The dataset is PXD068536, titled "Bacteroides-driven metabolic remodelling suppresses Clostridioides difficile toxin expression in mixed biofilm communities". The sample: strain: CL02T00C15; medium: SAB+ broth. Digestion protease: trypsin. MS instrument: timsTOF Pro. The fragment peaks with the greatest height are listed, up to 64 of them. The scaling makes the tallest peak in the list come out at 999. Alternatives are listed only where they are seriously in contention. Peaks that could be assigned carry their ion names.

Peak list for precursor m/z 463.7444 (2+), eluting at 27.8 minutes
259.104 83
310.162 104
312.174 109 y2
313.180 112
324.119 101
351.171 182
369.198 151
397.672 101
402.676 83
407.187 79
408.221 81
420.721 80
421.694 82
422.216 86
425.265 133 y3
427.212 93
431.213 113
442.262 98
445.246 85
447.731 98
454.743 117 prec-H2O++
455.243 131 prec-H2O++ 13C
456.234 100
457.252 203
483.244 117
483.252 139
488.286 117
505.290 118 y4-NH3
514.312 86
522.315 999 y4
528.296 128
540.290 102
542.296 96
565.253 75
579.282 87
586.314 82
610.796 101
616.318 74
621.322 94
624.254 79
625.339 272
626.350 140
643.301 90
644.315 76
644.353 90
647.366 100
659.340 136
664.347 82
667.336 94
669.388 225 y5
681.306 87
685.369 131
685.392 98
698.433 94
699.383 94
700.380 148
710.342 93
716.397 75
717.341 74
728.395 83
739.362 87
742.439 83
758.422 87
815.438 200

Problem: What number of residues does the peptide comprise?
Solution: 8 amino acid residues.

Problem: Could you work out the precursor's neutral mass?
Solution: The m/z less the proton mass (1.00728), all multiplied by 2, is 925.474 Da.

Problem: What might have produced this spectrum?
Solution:
1. EGAFPIHR [0.99]

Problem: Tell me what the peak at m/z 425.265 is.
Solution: At m/z 425.265 the ion is y3, which denotes the last 3 residues (IHR), charge 1+.

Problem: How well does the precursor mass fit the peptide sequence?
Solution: The expected m/z is 463.7458, making the error -3.0 ppm.

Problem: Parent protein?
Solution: ATP synthase subunit beta (atpD, A0A076J3L9), residues 114 to 121.